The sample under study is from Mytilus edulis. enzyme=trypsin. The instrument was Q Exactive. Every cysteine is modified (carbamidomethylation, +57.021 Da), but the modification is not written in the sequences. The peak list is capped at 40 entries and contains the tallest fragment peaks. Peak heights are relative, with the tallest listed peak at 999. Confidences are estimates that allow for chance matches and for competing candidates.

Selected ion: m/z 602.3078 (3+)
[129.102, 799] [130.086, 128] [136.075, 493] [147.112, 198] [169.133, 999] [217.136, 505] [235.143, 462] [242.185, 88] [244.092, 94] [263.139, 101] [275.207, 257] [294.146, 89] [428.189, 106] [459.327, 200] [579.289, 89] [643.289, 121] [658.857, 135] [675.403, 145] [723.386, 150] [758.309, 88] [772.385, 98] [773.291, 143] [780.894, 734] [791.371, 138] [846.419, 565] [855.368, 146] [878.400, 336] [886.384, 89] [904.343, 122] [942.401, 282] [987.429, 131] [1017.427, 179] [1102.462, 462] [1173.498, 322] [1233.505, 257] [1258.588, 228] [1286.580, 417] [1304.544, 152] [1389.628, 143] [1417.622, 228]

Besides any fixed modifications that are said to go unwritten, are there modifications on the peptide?
No modifications to list.

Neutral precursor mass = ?
The value is 1803.902 Da, the product of (m/z − 1.00728) and 3.

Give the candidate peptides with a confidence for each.
LMDENREEITDALKK
Confidence in the match: very strong
Other candidates: none

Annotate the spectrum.
- 129.102: y1-H2O
- 130.086: y1-NH3
- 147.112: y1
- 217.136: a2
- 275.207: y2
- 459.327: y4
- 658.857: y11^2
- 675.403: y6
- 723.386: y12^2
- 772.385: y13-NH3^2
- 780.894: y13^2
- 846.419: y14^2
- 1017.427: b8
- 1389.628: a12
- 1417.622: b12

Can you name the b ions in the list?
b8 and b12.

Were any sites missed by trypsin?
2 altogether: after R6 and K14.

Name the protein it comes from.
Aldehyde dehydrogenase (MEDL_233, A0A8S3PSQ1), residues 36 to 50; it is shared, with other genes numbering 1.

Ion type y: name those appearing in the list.
y1, y2, y4, y6, y11, y12, y13 and y14.